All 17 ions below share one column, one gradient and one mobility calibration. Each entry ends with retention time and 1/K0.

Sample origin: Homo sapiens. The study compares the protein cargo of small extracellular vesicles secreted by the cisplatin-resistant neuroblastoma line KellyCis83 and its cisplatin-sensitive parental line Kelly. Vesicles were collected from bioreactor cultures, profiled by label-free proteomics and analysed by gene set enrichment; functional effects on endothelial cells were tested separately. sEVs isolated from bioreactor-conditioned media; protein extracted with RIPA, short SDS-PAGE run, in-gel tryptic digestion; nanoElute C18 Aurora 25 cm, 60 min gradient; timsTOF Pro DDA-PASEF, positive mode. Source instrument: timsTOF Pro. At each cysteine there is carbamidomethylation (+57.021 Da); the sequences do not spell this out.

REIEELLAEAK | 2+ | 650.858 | 27.6 min | 0.960
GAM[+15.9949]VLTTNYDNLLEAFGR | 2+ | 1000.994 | 50.6 min | 1.187
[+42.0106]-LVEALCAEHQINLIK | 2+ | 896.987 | 42.8 min | 1.169
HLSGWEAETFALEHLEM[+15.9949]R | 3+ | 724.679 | 39.8 min | 1.007
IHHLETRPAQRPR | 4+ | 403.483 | 8.1 min | 0.746
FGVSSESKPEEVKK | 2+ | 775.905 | 11.0 min | 1.045
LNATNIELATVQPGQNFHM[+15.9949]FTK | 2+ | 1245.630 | 36.2 min | 1.337
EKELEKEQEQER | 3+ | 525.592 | 8.2 min | 0.783
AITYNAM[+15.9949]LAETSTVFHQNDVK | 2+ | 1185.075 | 32.2 min | 1.271
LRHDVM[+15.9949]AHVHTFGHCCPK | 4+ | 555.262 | 10.0 min | 0.848
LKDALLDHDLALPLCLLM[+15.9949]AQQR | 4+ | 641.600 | 49.9 min | 0.942
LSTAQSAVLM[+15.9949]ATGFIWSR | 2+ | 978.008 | 51.7 min | 1.176
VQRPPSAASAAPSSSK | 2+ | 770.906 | 10.0 min | 1.019
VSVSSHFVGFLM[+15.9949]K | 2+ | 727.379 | 32.0 min | 1.037
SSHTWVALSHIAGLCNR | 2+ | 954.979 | 31.3 min | 1.202
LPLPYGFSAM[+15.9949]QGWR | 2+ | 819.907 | 42.7 min | 1.046
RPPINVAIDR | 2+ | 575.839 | 19.3 min | 0.913